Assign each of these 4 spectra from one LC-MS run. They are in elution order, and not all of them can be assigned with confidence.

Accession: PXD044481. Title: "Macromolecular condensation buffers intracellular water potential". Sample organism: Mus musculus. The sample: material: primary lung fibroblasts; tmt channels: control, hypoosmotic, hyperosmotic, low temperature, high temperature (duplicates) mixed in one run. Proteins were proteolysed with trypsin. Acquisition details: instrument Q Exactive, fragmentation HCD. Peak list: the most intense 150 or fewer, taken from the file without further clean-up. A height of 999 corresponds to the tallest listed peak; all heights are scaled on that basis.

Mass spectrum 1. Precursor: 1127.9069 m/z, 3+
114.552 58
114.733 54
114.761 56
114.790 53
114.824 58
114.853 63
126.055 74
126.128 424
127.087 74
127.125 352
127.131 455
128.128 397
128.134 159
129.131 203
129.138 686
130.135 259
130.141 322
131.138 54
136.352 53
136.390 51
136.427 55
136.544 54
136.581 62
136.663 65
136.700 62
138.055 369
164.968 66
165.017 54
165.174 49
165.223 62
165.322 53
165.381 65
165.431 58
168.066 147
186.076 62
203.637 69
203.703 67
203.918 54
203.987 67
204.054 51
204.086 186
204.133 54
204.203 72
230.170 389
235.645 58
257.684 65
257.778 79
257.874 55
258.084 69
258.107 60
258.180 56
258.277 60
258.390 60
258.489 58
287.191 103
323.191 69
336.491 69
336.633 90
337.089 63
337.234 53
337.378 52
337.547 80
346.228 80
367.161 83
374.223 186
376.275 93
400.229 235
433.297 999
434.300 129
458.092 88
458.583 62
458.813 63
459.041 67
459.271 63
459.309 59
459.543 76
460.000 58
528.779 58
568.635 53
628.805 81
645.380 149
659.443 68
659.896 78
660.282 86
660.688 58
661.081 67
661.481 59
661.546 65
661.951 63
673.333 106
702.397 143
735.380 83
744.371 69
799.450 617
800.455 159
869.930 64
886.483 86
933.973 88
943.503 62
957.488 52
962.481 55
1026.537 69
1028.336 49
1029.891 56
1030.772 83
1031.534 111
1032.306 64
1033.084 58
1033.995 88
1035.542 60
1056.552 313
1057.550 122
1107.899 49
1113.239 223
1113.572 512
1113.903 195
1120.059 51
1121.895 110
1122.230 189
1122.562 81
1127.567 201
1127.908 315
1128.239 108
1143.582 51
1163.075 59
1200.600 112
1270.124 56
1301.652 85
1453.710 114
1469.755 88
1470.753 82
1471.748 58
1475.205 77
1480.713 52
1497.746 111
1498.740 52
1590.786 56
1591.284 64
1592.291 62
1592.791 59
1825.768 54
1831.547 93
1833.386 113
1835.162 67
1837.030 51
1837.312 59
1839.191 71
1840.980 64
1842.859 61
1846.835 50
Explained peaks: {"376.275": "y1", "702.397": "y4", "799.450": "y5", "400.229": "y5(2+)", "1121.895": "p-17(3+)", "1127.567": "p(3+)", "230.170": "cleaved tag", "126.128": "tag reporter", "127.125": "tag reporter", "127.131": "tag reporter", "128.128": "tag reporter", "128.134": "tag reporter", "129.131": "tag reporter", "129.138": "tag reporter", "130.135": "tag reporter", "130.141": "tag reporter", "131.138": "tag reporter", "800.455": "y5 13C", "1122.230": "p-17(3+) 13C", "1122.562": "p-17(3+) 13C2", "1127.908": "p(3+) 13C", "1128.239": "p(3+) 13C2"}
Proposed sequence: [+229.1629]-DPAQC[+57.0215]AAIAERLM[+15.9949]HLTSDELNPNPDK[+229.1629] via the M+1 peak
Reliability: tentative, 55%
Next best: nothing close
Neutral mass: 3380.699 Da (M+1 peak)

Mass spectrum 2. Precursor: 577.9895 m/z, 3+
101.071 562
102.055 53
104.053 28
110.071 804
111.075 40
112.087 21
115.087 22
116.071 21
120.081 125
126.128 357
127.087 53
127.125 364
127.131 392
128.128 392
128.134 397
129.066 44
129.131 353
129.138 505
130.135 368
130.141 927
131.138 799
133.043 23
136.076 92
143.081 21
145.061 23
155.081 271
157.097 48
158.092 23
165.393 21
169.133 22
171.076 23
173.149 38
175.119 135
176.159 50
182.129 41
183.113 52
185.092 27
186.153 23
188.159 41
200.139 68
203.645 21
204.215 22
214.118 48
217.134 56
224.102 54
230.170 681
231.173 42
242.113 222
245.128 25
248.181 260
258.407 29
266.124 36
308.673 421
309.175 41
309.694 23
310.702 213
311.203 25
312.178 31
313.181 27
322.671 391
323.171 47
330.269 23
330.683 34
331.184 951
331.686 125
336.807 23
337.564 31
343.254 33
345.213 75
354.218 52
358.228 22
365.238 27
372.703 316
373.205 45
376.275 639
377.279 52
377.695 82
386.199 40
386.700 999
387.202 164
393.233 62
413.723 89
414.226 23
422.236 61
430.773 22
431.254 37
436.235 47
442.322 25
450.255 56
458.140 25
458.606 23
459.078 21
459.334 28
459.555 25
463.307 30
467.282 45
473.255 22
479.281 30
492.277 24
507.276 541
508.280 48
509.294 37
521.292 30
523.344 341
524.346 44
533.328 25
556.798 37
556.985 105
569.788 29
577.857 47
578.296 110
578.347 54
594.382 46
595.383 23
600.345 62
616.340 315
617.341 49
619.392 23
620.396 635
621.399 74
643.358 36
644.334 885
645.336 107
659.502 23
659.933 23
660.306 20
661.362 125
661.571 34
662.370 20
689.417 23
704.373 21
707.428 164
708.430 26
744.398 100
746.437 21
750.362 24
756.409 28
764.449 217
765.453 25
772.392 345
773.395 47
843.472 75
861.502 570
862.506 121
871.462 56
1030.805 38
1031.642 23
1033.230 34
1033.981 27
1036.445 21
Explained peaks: {"376.275": "y1", "523.344": "y2", "620.396": "y3", "310.702": "y3(2+)", "707.428": "y4", "354.218": "y4(2+)", "764.449": "y5", "861.502": "y6", "431.254": "y6(2+)", "393.233": "b1", "450.255": "b2", "507.276": "b3", "644.334": "b4", "322.671": "b4(2+)", "772.392": "b5", "386.700": "b5(2+)", "871.462": "b6", "436.235": "b6(2+)", "689.417": "y4-18", "345.213": "y4-18(2+)", "746.437": "y5-18", "661.362": "y11-18(2+)", "377.695": "b5-18(2+)", "365.238": "a1", "479.281": "a3", "616.340": "a4", "744.398": "a5", "843.472": "a6", "127.087": "internal PG-28", "145.061": "internal GS", "155.081": "internal PG", "157.097": "internal SP-28", "185.092": "internal SP", "217.134": "internal PF-28", "224.102": "internal PGS-18", "242.113": "internal PGS", "245.128": "internal PF", "266.124": "internal HQ", "101.071": "immonium Q", "110.071": "immonium H", "120.081": "immonium F", "136.076": "immonium Y", "230.170": "cleaved tag", "126.128": "tag reporter", "127.125": "tag reporter", "127.131": "tag reporter", "128.128": "tag reporter", "128.134": "tag reporter", "129.131": "tag reporter", "129.138": "tag reporter", "130.135": "tag reporter", "130.141": "tag reporter", "131.138": "tag reporter", "111.075": "immonium H 13C", "231.173": "cleaved tag 13C", "311.203": "y3(2+) 13C", "323.171": "b4(2+) 13C", "377.279": "y1 13C", "387.202": "b5(2+) 13C", "508.280": "b3 13C", "524.346": "y2 13C", "617.341": "a4 13C", "621.399": "y3 13C", "645.336": "b4 13C", "708.430": "y4 13C", "765.453": "y5 13C", "773.395": "b5 13C", "862.506": "y6 13C"}
Proposed sequence: [+229.1629]-YGGHQVPGSPFK[+229.1629]
Reliability: firm, 99%
Next best: nothing close
Calculated monoisotopic mass: 1730.9510 Da
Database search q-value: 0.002
Protein match: Filamin-A (Flna, Q8BTM8)
Organism: Mus musculus
Neutral mass: 1730.947 Da
Residues the ladder does not order: none

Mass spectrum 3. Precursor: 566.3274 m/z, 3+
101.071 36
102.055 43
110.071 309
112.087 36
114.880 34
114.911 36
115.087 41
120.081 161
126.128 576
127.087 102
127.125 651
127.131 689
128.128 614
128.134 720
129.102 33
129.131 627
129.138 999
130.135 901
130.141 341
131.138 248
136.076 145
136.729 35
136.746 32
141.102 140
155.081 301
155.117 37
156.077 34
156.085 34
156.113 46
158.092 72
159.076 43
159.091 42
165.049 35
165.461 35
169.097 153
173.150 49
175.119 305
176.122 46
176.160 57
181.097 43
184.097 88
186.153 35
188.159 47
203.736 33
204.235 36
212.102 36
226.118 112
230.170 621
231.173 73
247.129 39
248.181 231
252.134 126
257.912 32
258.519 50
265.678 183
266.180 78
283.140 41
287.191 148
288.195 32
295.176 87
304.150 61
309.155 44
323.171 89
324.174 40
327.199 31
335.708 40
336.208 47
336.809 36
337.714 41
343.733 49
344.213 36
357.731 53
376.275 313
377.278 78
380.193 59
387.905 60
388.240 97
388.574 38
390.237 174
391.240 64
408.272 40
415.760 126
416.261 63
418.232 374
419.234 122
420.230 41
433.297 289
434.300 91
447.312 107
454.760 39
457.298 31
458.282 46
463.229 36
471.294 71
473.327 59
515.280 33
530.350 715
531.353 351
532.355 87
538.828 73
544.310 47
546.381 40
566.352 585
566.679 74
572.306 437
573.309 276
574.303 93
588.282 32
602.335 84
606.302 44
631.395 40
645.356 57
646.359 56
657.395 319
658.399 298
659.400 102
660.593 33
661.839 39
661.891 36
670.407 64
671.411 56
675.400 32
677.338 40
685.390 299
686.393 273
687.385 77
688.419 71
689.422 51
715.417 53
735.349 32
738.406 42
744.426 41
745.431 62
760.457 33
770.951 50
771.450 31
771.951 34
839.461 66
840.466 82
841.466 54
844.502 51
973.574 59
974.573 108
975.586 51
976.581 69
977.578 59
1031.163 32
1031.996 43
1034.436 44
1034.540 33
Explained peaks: {"376.275": "y1", "433.297": "y2", "530.350": "y3", "265.678": "y3(2+)", "631.395": "y4", "688.419": "y5", "287.191": "b1", "418.232": "b2", "515.280": "b3", "572.306": "b4", "685.390": "b5", "839.461": "b7", "670.407": "y5-18", "335.708": "y5-18(2+)", "390.237": "a2", "544.310": "a4", "657.395": "a5", "226.118": "internal GPA", "252.134": "internal PGP", "283.140": "internal GPAG", "323.171": "internal PGPA", "380.193": "internal PGPAG", "230.170": "cleaved tag", "126.128": "tag reporter", "127.125": "tag reporter", "127.131": "tag reporter", "128.128": "tag reporter", "128.134": "tag reporter", "129.131": "tag reporter", "129.138": "tag reporter", "130.135": "tag reporter", "130.141": "tag reporter", "131.138": "tag reporter", "231.173": "cleaved tag 13C", "266.180": "y3(2+) 13C", "288.195": "b1 13C", "324.174": "internal PGPA 13C", "336.208": "y5-18(2+) 13C", "377.278": "y1 13C", "391.240": "a2 13C", "419.234": "b2 13C", "434.300": "y2 13C", "531.353": "y3 13C", "532.355": "y3 13C2", "573.309": "b4 13C", "658.399": "a5 13C", "659.400": "a5 13C2", "671.411": "y5-18 13C", "686.393": "b5 13C", "689.422": "y5 13C", "840.466": "b7 13C", "841.466": "b7 13C2"}
Proposed sequence: [+229.1629]-GMPGLPGPAGTPGK[+229.1629] via the M+2 peak
Reliability: firm, 99%
Next best: nothing close
Calculated monoisotopic mass: 1693.9591 Da
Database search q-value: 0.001
Protein match: Collagen alpha-2(V) chain (Col5a2, Q3U962)
Organism: Mus musculus
Neutral mass: 1695.960 Da (M+2 peak)
Residues the ladder does not order: P6-G7, P8-A9

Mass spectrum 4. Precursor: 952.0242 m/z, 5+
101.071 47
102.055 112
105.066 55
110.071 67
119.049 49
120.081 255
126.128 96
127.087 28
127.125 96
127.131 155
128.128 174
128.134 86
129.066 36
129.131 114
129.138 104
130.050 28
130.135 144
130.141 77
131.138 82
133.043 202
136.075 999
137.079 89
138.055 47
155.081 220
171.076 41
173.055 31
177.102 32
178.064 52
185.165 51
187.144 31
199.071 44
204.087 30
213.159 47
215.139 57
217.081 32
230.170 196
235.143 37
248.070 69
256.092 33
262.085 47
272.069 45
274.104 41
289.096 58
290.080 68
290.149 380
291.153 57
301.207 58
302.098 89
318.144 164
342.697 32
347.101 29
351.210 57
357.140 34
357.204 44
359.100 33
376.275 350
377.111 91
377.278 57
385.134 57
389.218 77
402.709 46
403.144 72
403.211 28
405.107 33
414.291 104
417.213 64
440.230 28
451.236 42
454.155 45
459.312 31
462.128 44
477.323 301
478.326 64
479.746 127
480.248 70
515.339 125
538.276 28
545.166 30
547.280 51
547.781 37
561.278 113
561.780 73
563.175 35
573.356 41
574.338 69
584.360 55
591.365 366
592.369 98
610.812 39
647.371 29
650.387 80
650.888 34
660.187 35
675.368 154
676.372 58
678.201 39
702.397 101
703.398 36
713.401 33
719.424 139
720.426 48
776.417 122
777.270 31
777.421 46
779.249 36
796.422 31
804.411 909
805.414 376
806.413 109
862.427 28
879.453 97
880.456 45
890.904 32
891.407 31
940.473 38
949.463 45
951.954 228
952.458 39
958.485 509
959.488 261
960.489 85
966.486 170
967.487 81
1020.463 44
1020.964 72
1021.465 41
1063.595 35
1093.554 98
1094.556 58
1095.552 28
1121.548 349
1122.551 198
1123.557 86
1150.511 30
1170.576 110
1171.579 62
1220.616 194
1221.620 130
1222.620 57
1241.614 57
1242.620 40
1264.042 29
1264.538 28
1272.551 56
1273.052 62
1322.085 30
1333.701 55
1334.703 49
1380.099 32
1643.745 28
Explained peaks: {"376.275": "y1", "477.323": "y2", "591.365": "y3", "719.424": "y4", "879.453": "y5", "440.230": "y5(2+)", "966.486": "y6", "1170.576": "y8", "1241.614": "y9", "1643.745": "y12", "890.904": "y13(2+)", "1020.463": "y16(2+)", "301.207": "b1", "414.291": "b2", "515.339": "b3", "675.368": "b4", "804.411": "b5", "958.485": "b7", "1121.548": "b8", "1220.616": "b9", "1333.701": "b10", "459.312": "y2-18", "573.356": "y3-18", "574.338": "y3-17", "702.397": "y4-17", "351.210": "y4-18(2+)", "862.427": "y5-17", "949.463": "y6-17", "940.473": "b7-18", "647.371": "a4", "776.417": "a5", "1093.554": "a8", "127.087": "internal PG-28", "129.066": "internal AG", "155.081": "internal PG", "173.055": "internal DG", "185.165": "internal VL-28", "187.144": "internal LT-28", "199.071": "internal TD-18", "213.159": "internal VL", "215.139": "internal LT", "217.081": "internal TD", "248.070": "internal SC[+57.0215]", "256.092": "internal TDG-18", "262.085": "internal TC[+57.0215]", "272.069": "internal C[+57.0215]E-18", "274.104": "internal TDG", "289.096": "internal C[+57.0215]Q", "290.080": "internal C[+57.0215]E", "302.098": "internal DGE", "318.144": "internal PGY", "347.101": "internal GEC[+57.0215]", "359.100": "internal C[+57.0215]TD-18", "377.111": "internal C[+57.0215]TD", "403.144": "internal TDGE", "405.107": "internal DEC[+57.0215]", "417.213": "internal PGYV", "462.128": "internal DGEC[+57.0215]", "101.071": "immonium Q", "102.055": "immonium E", "110.071": "immonium H", "120.081": "immonium F", "133.043": "immonium C(cam)", "136.075": "immonium Y", "230.170": "cleaved tag", "126.128": "tag reporter", "127.125": "tag reporter", "127.131": "tag reporter", "128.128": "tag reporter", "128.134": "tag reporter", "129.131": "tag reporter", "129.138": "tag reporter", "130.135": "tag reporter", "130.141": "tag reporter", "131.138": "tag reporter", "137.079": "immonium Y 13C", "377.278": "y1 13C", "478.326": "y2 13C", "592.369": "y3 13C", "676.372": "b4 13C", "703.398": "y4-17 13C", "720.426": "y4 13C", "777.421": "a5 13C", "805.414": "b5 13C", "806.413": "b5 13C2", "880.456": "y5 13C", "891.407": "y13(2+) 13C", "959.488": "b7 13C", "960.489": "b7 13C2", "967.487": "y6 13C", "1020.964": "y16(2+) 13C", "1021.465": "y16(2+) 13C2", "1094.556": "a8 13C", "1095.552": "a8 13C2", "1122.551": "b8 13C", "1123.557": "b8 13C2", "1171.579": "y8 13C", "1221.620": "b9 13C", "1222.620": "b9 13C2", "1242.620": "y9 13C", "1334.703": "b10 13C"}
Proposed sequence: [+229.1629]-ALTC[+57.0215]EPGYVLTDGEC[+57.0215]TDVDEC[+57.0215]VTGTHNC[+57.0215]QAGFSC[+57.0215]QNTK[+229.1629] via the M+3 peak
Reliability: fair, 75%
Next best: [+229.1629]-ALTC[+57.0215]EPGYVLTDGEC[+57.0215]TDVDEC[+57.0215]VTGTHN[+0.9840]C[+57.0215]QAGFSC[+57.0215]QNTK[+229.1629] via the M+2 peak (speculative, 20%); [+229.1629]-ALTC[+57.0215]EPGYVLTDGEC[+57.0215]TDVDEC[+57.0215]VTGTHNC[+57.0215]Q[+0.9840]AGFSC[+57.0215]QNTK[+229.1629] via the M+2 peak (speculative, 5%)
Protein match: Fibulin-2 (Fbln2, P37889)
Organism: Mus musculus
Neutral mass: 4755.085 Da (M+3 peak)